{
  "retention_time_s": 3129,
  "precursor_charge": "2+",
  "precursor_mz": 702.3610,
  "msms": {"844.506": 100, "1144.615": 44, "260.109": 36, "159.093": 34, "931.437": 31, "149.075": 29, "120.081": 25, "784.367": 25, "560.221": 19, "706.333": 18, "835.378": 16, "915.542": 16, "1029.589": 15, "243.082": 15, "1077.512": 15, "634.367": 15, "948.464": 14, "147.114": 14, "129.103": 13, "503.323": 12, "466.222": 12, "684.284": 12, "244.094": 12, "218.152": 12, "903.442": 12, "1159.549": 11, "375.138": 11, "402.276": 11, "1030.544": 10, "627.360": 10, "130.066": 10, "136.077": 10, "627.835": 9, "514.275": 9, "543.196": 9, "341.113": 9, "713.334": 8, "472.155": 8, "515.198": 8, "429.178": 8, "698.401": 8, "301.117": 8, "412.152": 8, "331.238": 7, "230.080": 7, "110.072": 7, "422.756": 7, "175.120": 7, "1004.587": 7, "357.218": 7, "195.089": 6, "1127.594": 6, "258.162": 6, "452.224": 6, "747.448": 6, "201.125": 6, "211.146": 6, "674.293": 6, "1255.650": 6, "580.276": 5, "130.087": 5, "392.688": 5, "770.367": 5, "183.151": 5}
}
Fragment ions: 147.114 y1, 218.152 y2, 331.238 y3, 402.276 y4, 503.323 y5, 634.367 y6, 747.448 y7, 844.506 y8, 422.756 y8^2, 915.542 y9, 1029.589 y10, 1144.615 y11, 260.109 b2, 375.138 b3, 560.221 b5, 129.103 y1-18, 130.087 y1-17, 201.125 y2-17, 1127.594 y11-17, 1255.650 y12-17, 627.835 y12-18^2, 243.082 b2-17, 472.155 b4-17, 543.196 b5-17, 183.151 internal PL-28, 211.146 internal PL, 230.080 internal DN, 244.094 internal QD, 301.117 internal DNA, 357.218 internal TALA, 429.178 internal QDNA, 514.275 internal PLMTA, 627.360 internal PLMTAL
Hits:
- MQDNAPLMTALAK (prob. 99%)
Modifications: none | Formula: C59H102N16O19S2 | Theoretical neutral mass: 1402.6949 Da | Error: +9.0 ppm | Intensity explained: 55% | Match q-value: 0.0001 | Protein match: Signal recognition particle receptor subunit alpha (SRPRA, P08240) | Organism: Homo sapiens | Precursor neutral mass: 1402.707 Da | Stretches of unproven order: M1-Q2

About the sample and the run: Sample: Homo sapiens. Recorded for this sample: strain: A375; material: cell lysate; treatment: RNA pulldown bait PURPL RNA; extract: RNA pulldown, in-gel trypsin digest. Enzyme used for proteolysis: trypsin. The instrument was Orbitrap Fusion, and the fragmentation method was HCD.